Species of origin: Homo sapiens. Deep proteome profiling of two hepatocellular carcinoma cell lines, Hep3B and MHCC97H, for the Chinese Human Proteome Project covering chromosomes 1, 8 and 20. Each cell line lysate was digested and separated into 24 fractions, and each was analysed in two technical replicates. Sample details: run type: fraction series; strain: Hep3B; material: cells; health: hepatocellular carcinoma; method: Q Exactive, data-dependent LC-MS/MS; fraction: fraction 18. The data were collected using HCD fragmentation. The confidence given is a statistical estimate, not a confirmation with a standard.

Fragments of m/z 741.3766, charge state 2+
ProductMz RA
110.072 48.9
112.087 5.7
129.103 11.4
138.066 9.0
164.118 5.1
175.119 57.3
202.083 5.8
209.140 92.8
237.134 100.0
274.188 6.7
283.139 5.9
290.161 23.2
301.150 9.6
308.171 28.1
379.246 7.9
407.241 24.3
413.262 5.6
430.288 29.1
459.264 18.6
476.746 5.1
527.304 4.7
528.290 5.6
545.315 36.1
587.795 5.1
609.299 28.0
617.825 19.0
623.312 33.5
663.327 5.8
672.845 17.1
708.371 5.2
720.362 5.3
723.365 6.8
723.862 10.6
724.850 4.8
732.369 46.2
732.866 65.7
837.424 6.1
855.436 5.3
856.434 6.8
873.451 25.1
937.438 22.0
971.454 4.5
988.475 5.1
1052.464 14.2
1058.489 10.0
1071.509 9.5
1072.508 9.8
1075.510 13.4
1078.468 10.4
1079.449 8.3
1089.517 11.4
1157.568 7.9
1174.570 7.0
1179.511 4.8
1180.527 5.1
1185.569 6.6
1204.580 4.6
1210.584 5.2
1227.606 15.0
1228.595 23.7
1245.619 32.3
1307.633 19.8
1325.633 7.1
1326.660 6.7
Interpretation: HVAVSDVNDDVRR
Posterior probability: 0.99
Molecular formula: C60H100N22O22; Mass error: +0.3 ppm; Matched intensity: 79%; Bonds covered: 10 of 12; Order taken from the database: N8-D9, V11-R12
Marked peaks: {"y1": 175.119, "y3": 430.288, "y4": 545.315, "y7": 873.451, "y8": 988.475, "y9": 1075.510, "y10": 1174.570, "y10^2": 587.795, "y11": 1245.619, "y11^2": 623.312, "y12^2": 672.845, "b2": 237.134, "b3": 308.171, "b4": 407.241, "b6": 609.299, "b7": 708.371, "b9": 937.438, "b10": 1052.464, "b12": 1307.633, "y3-NH3": 413.262, "y4-H2O": 527.304, "y4-NH3": 528.290, "y7-H2O": 855.436, "y7-NH3": 856.434, "y8-NH3": 971.454, "y9-NH3": 1058.489, "y11-H2O": 1227.606, "y11-NH3": 1228.595, "b3-H2O": 290.161, "a2": 209.140, "a4": 379.246, "p-H2O^2": 732.369, "p-NH3^2": 732.866, "imm(H)": 110.072, "imm(R-NH3)": 112.087}